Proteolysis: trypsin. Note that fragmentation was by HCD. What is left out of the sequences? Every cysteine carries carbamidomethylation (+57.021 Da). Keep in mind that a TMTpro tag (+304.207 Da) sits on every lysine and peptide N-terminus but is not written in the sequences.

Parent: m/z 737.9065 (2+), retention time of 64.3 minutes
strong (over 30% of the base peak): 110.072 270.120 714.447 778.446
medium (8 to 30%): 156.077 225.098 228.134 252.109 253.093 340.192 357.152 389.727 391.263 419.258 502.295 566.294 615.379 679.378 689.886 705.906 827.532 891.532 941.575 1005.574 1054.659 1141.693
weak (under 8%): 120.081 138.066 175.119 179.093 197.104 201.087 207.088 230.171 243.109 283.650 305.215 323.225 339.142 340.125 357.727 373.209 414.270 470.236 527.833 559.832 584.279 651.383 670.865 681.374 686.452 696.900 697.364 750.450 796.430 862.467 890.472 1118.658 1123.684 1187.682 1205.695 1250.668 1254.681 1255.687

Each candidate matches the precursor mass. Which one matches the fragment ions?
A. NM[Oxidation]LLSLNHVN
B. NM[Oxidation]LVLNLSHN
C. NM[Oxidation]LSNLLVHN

B: NM[Oxidation]LVLNLSHN.

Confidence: high
Ions assigned: [(270.120, "y2"), (357.152, "y3"), (470.236, "y4"), (584.279, "y5"), (697.364, "y6"), (796.430, "y7"), (419.258, "b1"), (566.294, "b2"), (679.378, "b3"), (778.446, "b4"), (891.532, "b5"), (1005.574, "b6"), (1118.658, "b7"), (1205.695, "b8"), (252.109, "y2-H2O"), (253.093, "y2-NH3"), (339.142, "y3-H2O"), (340.125, "y3-NH3"), (502.295, "b2-CH4SO"), (615.379, "b3-CH4SO"), (714.447, "b4-CH4SO"), (827.532, "b5-CH4SO"), (941.575, "b6-CH4SO"), (1054.659, "b7-CH4SO"), (1141.693, "b8-CH4SO"), (1187.682, "b8-H2O"), (391.263, "a1"), (651.383, "a3"), (750.450, "a4"), (705.906, "precursor-CH4SO++"), (197.104, "int(SH-CO)"), (207.088, "int(SH-H2O)"), (225.098, "int(SH)"), (228.134, "int(LN)"), (110.072, "imm H"), (305.215, "tag ion")]